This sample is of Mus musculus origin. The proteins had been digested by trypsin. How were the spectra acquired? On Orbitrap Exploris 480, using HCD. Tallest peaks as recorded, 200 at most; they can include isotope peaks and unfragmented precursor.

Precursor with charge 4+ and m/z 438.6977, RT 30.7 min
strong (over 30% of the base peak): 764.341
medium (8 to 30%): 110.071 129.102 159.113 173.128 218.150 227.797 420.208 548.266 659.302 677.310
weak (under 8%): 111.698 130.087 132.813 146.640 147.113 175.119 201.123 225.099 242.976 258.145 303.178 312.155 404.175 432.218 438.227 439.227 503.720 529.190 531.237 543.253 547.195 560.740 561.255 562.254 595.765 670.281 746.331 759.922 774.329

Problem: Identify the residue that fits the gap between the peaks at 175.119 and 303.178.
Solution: Taking the difference yields 128.059, in agreement with glutamine (Q), residue mass 128.059.

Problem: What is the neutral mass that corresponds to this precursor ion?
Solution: The value is 1750.762 Da, the product of (m/z − 1.00728) and 4.

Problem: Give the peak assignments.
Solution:
mz,ion
110.071,immonium H
159.113,a2
175.119,y1
303.178,y2
404.175,b8++
432.218,y3
503.720,b10++
543.253,y4-H2O
560.740,b11++
561.255,y4
562.254,y4 13C
670.281,b7
746.331,y6
774.329,y14-H2O++

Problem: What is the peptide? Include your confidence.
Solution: SVSHGSN[Deamidated]HAQNAEEQR
Confidence: fairly high, 85%
Other candidates: nothing close

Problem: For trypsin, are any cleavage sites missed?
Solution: None.